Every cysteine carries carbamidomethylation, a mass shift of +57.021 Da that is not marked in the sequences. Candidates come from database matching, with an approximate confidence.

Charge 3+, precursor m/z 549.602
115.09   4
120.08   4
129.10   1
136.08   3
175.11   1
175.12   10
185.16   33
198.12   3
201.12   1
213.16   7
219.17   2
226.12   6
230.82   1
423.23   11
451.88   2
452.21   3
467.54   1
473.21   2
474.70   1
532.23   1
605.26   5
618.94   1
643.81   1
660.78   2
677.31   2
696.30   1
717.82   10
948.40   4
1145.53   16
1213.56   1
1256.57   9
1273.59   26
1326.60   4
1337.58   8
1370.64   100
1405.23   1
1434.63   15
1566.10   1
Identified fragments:
120.08 → immonium F
175.12 → y1
185.16 → a2
213.16 → b2
423.23 → y3
605.26 → y10(2+)
660.78 → y11-NH3(2+)
717.82 → y12(2+)
1145.53 → y10-CH4SO
1273.59 → y11-CH4SO
1337.58 → y11
1370.64 → y12-CH4SO
1434.63 → y12
Rank 1: VIPQFM(+15.99)LQGGDFTR, carrying a sodium ion in place of a proton (+21.982 Da) at an undetermined site (0.35); else something else (0.65)
Measured neutral mass: 1645.784 Da

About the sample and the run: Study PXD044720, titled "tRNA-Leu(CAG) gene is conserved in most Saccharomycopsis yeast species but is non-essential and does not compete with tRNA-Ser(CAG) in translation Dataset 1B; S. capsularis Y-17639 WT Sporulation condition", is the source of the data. Organism: Saccharomycopsis capsularis. Recorded for this sample: strain: Y-17639; genotype: wild type; material: cells; medium: YM agar; time: 24 days; condition: sporulation. Digested with trypsin. The instrument used was Q Exactive. Fragment peaks have been charge-reduced to 1+ wherever their charge could be determined.